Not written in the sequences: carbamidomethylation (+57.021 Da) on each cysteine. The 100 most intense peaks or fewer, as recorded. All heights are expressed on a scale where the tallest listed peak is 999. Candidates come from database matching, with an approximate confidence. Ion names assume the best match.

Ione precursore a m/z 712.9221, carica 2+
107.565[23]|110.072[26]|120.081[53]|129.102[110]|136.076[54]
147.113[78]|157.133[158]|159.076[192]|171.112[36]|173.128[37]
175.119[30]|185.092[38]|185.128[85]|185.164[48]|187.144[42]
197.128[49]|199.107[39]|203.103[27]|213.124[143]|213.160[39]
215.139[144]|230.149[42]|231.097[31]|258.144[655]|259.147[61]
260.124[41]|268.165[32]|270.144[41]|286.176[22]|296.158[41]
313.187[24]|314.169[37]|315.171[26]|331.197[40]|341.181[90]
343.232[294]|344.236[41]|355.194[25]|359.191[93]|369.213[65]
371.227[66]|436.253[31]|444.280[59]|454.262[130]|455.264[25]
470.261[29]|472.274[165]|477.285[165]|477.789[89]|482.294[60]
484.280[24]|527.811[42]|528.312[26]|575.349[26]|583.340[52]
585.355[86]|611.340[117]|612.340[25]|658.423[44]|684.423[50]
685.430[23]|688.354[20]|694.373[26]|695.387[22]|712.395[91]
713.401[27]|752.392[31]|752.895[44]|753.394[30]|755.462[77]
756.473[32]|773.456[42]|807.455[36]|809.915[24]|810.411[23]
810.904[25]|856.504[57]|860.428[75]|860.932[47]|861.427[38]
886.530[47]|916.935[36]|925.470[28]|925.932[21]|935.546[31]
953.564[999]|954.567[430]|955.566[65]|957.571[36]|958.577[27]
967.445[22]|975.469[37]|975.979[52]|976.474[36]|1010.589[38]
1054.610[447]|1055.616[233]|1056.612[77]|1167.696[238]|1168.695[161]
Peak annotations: 129.102 is y1-H2O, 147.113 is y1, 159.076 is b2, 171.112 is int. AV, 185.164 is int. VI-CO, 187.144 is int. IT-CO, 197.128 is int. PV, 199.107 is int. TP, 213.160 is int. VI, 215.139 is int. IT, 230.149 is a3, 258.144 is b3, 259.147 is b3 13C, 270.144 is int. PTA, 343.232 is y3, 344.236 is y3 13C, 369.213 is int. PTAV, 371.227 is b4, 444.280 is a5, 454.262 is b5-H2O, 455.264 is b5-H2O 13C, 472.274 is b5, 477.285 is y9²⁺, 477.789 is y9²⁺ 13C, 482.294 is int. PTAVL, 527.811 is y10²⁺, 528.312 is y10²⁺ 13C, 575.349 is y11-H2O²⁺, 585.355 is y5, 611.340 is int. PTAVLE, 612.340 is int. PTAVLE 13C, 684.423 is y6, 685.430 is y6 13C, 755.462 is y7, 856.504 is y8, 935.546 is b10-H2O, 953.564 is b10, 954.567 is b10 13C, 955.566 is b10 13C2, 1054.610 is y10, 1055.616 is y10 13C, 1056.612 is y10 13C2, 1167.696 is y11, 1168.695 is y11 13C
Best hit: TGVITPTAVLEPVK - almost certain
Modifications: none; Chemical formula: C65H113N15O20; Mass error: +0.7 ppm; Backbone bonds with an ion: 11 of 13; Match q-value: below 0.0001; From protein: DNA ligase (ligA, A0ABN3Z7M8); Protein's organism: Bacillus atrophaeus; Neutral mass: 1423.830 Da; Residues the ladder does not order: T1-G2, P12-V13
Another precursor seems to contribute: ALTETDGDMDKAIDLLREK/3 at m/z 712.03, with 185.128 is b2, 286.176 is b3, 658.423 is y5, 886.530 is y7, 957.571 is y8

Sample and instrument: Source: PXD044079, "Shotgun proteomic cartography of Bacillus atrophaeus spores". The sample originates from Bacillus atrophaeus ATCC 9372. Sample details: strain: ATCC 9372; material: spores; extract: SDS-PAGE single band, trypsin digest. The peptides result from digestion with trypsin. Measurements were performed with Q Exactive HF as the instrument.